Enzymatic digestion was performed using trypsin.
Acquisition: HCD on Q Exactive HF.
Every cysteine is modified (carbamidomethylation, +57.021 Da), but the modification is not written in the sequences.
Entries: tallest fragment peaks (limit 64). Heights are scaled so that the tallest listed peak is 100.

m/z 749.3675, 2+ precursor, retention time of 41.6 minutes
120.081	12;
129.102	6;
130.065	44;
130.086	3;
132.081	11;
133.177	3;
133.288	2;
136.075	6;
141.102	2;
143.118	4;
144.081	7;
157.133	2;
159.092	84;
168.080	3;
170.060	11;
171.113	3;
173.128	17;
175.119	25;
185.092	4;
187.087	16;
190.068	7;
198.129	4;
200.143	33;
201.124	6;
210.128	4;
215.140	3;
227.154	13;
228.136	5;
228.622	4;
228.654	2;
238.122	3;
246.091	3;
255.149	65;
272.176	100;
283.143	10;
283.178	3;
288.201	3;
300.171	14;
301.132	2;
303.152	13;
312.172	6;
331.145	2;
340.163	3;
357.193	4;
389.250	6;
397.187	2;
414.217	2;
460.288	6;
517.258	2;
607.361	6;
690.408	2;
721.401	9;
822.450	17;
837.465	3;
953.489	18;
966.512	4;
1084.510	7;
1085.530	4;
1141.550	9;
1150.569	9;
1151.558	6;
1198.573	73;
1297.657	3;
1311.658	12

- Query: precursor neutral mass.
  1496.720 Da, which is the difference m/z − 1.00728 multiplied by 2.

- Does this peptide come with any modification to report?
  None to report.

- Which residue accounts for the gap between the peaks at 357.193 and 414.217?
  Delta = 57.024; match: glycine (G) (residue mass 57.021).

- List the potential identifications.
  WLGGMMTNFATIR, 0.99

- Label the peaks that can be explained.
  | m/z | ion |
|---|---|
| 175.119 | y1 |
| 288.201 | y2 |
| 389.250 | y3 |
| 460.288 | y4 |
| 607.361 | y5 |
| 721.401 | y6 |
| 822.450 | y7 |
| 953.489 | y8 |
| 1141.550 | y10 |
| 1198.573 | y11 |
| 1311.658 | y12 |
| 300.171 | b2 |
| 357.193 | b3 |
| 414.217 | b4 |
| 272.176 | a2 |
| 143.118 | LG-CO internal |
| 171.113 | LG internal |
| 215.140 | TI internal |
| 228.136 | LGG internal |
| 246.091 | GGM internal |
| 120.081 | F immonium |
| 159.092 | W immonium |

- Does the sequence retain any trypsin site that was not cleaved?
  No site was missed.

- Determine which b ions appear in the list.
  b2, b3 and b4.

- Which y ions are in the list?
  y1, y2, y3, y4, y5, y6, y7, y8, y10, y11 and y12.